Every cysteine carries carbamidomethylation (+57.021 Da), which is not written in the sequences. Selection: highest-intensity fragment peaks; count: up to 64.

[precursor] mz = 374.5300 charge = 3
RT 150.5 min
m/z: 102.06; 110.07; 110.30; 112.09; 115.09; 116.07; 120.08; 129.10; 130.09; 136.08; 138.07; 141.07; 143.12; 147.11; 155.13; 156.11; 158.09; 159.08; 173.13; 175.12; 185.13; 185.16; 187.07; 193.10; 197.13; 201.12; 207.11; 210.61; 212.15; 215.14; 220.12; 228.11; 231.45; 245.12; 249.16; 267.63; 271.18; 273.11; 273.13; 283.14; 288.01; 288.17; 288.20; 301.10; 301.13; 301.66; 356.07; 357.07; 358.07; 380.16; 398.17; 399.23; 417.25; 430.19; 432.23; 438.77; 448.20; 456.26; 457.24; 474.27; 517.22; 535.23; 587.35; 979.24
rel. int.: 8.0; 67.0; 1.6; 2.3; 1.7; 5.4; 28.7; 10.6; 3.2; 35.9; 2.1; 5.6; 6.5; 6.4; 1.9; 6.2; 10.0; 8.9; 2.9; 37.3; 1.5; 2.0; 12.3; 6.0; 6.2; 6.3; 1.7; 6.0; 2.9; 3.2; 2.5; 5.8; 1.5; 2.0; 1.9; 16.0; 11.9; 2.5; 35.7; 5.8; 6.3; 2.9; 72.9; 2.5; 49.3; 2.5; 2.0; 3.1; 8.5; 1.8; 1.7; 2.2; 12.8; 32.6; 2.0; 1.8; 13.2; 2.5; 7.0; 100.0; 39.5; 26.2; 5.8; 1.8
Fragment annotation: Imm-E (102.06), Imm-H (110.07), Imm-R-17 (112.09), Imm-F (120.08), Imm-Y (136.08), y1-17 (158.09), internal-GE-28 (159.08), internal-SL-28 (173.13), y1 (175.12), internal-GE (187.07), internal-SL (201.12), y2-17 (271.18), a2 (273.13), y2 (288.20), b2 (301.13), internal-YFS (398.17), y3-18 (399.23), y3 (417.25), b3-18 (430.19), b3 (448.20), y4-18 (456.26), y4-17 (457.24), y4 (474.27), b4-18 (517.22), b4 (535.23), y5 (587.35)
Candidate: HYFSLGEIR
Confidence: secure
Close rivals: none close
Elemental formula: C52H76N14O14
Calculated monoisotopic mass: 1120.5665 Da
Precursor error: +1.4 ppm
Share of listed intensity explained: 80%
Bond coverage: 7 of 8
Protein: Polypeptide N-acetylgalactosaminyltransferase 1 (GALNT1, Q10472)
Residues: 427-435
Species: Homo sapiens
Residues the ladder does not order: H1-Y2

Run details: The origin of the sample is Homo sapiens. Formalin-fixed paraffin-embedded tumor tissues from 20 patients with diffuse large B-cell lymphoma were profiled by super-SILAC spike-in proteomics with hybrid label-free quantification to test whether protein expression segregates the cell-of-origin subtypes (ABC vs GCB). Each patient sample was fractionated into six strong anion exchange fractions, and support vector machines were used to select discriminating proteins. Experimental condition: material: formalin-fixed paraffin-embedded tumor tissue; clinical group: diffuse large B-cell lymphoma; mixed: patient tumor and super-SILAC cell line standard; extract: tryptic peptides, strong anion exchange fractionation. The peptides result from digestion with trypsin. The data were collected using HCD fragmentation.